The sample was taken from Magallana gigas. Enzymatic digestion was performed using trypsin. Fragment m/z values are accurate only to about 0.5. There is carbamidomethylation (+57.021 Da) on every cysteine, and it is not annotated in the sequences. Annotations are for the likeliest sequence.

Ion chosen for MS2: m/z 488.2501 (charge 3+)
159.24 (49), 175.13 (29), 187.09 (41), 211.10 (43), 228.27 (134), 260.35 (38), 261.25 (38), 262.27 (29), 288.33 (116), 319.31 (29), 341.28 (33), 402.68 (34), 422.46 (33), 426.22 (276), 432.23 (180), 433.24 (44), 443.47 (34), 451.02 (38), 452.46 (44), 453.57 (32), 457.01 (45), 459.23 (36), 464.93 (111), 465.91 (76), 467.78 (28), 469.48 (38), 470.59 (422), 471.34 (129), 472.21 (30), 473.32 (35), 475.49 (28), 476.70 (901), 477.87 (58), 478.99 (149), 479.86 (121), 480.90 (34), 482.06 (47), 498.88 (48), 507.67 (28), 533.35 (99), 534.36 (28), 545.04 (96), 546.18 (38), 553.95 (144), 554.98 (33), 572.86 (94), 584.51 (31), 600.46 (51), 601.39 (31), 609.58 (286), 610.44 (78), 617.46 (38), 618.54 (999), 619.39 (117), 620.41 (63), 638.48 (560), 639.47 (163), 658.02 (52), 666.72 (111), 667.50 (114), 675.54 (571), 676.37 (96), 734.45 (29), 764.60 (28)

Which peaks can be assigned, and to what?
  228.27 b2
  288.33 y8^3+
  319.31 y3
  432.23 y4
  433.24 y4 13C
  533.35 y5
  534.36 y5 13C
  545.04 y10-H2O^2+
  553.95 y10^2+
  572.86 b10^2+
  618.54 y11^2+
  675.54 y12^2+
  734.45 y7

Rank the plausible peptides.
LNEEDKNSTLTAK (0.99)

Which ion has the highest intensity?
It is y11^2+ at m/z 618.54: the last 11 residues (EEDKNSTLTAK), charge 2+.